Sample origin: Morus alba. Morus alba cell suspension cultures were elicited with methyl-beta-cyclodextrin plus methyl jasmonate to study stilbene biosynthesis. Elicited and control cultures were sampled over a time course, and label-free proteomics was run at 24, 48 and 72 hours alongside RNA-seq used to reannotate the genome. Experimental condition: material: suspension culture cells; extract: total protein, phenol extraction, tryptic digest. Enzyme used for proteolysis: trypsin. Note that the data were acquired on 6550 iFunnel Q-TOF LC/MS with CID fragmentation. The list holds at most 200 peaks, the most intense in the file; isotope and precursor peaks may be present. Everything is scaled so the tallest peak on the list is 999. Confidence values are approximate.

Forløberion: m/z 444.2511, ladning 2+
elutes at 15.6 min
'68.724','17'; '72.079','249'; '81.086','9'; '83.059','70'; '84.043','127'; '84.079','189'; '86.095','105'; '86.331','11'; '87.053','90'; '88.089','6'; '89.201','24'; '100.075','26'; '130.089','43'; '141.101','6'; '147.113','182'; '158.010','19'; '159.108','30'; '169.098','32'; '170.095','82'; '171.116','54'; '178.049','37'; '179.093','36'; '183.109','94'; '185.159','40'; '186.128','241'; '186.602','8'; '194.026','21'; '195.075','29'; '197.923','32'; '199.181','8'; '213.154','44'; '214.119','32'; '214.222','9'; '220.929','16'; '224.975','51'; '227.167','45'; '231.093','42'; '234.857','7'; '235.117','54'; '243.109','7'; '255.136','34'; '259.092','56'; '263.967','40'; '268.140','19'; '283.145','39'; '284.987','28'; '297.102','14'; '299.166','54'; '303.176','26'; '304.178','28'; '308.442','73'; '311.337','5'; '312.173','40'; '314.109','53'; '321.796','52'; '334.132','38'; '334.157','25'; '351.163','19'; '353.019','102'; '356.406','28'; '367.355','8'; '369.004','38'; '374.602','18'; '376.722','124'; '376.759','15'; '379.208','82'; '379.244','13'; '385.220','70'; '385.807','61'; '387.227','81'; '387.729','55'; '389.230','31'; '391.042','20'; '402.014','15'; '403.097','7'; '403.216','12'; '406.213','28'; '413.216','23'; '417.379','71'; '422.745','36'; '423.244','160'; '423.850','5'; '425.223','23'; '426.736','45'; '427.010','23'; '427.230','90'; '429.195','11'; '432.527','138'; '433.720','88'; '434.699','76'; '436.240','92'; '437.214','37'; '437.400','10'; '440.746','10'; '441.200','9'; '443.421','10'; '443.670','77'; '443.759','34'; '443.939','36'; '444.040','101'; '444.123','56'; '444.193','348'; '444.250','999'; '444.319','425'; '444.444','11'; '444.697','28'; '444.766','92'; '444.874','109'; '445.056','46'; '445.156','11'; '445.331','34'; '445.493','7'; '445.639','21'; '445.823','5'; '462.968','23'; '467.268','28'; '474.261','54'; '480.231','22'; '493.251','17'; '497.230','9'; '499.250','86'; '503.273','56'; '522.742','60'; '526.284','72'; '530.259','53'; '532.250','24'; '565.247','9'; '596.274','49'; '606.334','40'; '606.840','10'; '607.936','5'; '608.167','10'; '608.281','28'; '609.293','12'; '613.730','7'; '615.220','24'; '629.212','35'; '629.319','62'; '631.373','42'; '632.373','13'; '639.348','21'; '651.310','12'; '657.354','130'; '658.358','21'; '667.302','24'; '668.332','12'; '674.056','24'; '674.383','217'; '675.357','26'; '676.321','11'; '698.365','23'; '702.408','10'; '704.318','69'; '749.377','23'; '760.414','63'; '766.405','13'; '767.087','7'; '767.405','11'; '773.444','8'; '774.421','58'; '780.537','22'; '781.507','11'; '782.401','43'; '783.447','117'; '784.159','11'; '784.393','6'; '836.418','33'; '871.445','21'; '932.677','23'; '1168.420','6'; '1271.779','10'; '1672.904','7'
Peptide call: NVK(carb)NLEK (confidence 30%) or another sequence or form (confidence 70%)
Observed mass: 886.488 Da
Assigned peaks:
- 72.08: imm. V
- 84.04: imm. E-H2O
- 86.10: imm. L/I
- 147.11: y1+
- 214.12: b2+
- 385.22: b3+
- 387.23: y6++
- 387.73: y6++ isotope
- 444.25: precursor++
- 657.35: y5-NH3+
- 658.36: y5-NH3+ isotope
- 674.38: y5+
- 773.44: y6+